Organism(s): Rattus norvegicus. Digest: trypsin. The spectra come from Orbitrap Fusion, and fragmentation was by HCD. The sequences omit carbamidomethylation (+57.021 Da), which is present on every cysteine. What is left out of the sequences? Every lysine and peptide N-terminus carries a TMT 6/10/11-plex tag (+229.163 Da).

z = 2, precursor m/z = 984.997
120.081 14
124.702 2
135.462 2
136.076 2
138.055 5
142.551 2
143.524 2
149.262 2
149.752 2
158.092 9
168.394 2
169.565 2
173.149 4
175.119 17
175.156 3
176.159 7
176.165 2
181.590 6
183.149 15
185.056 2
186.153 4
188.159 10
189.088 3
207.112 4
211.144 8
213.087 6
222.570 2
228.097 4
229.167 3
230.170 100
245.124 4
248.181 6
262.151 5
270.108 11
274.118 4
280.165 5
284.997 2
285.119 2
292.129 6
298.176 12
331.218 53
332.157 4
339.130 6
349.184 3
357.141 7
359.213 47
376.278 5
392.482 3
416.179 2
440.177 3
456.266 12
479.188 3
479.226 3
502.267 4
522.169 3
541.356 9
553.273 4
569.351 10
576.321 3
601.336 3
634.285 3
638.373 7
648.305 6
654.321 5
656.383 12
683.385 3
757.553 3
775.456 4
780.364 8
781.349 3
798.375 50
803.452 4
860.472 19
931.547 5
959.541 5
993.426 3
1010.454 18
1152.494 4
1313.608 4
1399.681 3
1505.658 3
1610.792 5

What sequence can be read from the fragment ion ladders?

The precursor appears at m/z 984.997 with charge 2+; its neutral mass is 1967.979 Da.

Take water plus a proton (19.018) as the start and read the y series from the C-terminus:
y1 175.119: +156.101 = R
y2 262.151: +87.032 = S
y3 349.184: +87.033 = S
y5 553.273: +204.089 = possibly F + G (order not shown)
y6 654.321: +101.048 = T
y8 798.375: +144.054 = possibly G + S (order not shown)
y10 1010.454: +212.079 = possibly D + P (order not shown)
y? 1313.608: +303.154 = possibly F + R, or M(+15.99) + R (order not shown)
y? 1610.792: +297.184 = a gap (residues unknown)
Last y ion to whole peptide (MH+): 358.19 = E with the terminal +229.16

Take a proton (1.007) as the start and read the b series from the N-terminus:
b1 359.213: +358.206 = E with the terminal +229.16
b2 456.266: +97.053 = P
b3 569.351: +113.085 = L/I
b4 656.383: +87.032 = S
b5 803.452: +147.069 = F
b6 860.472: +57.020 = G
b7 959.541: +99.069 = V

The steps fix EPLSFGV<212.079><144.054>T<204.089>SSR, where a mass stands for residues that they leave open. Leu and Ile weigh the same, so both are written L.

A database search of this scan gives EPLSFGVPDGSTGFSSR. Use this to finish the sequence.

- PD: calculated 212.080, observed 212.079
- GS: calculated 144.053, observed 144.054
- GF: calculated 204.090, observed 204.089
Peptide mass: 1967.979 Da (calculated).

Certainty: 0.99
Peak labels:
175.119 → y1
262.151 → y2
349.184 → y3
553.273 → y5
654.321 → y6
798.375 → y8
1010.454 → y10
1313.608 → y13
1610.792 → y16
359.213 → b1
456.266 → b2
569.351 → b3
656.383 → b4
803.452 → b5
860.472 → b6
959.541 → b7
158.092 → y1-NH3
245.124 → y2-NH3
332.157 → y3-NH3
479.226 → y4-NH3
780.364 → y8-H2O
781.349 → y8-NH3
993.426 → y10-NH3
648.305 → y13-H2O(2+)
638.373 → b4-H2O
331.218 → a1
541.356 → a3
775.456 → a5
931.547 → a7
183.149 → PL-CO internal
189.088 → ST internal
211.144 → PL internal
213.087 → PD internal
270.108 → PDG internal
274.118 → SFG-H2O internal
280.165 → PLS-H2O internal
292.129 → SFG internal
298.176 → PLS internal
357.141 → PDGS internal
502.267 → PLSFG internal
601.336 → PLSFGV internal
120.081 → imm F
230.170 → whole tag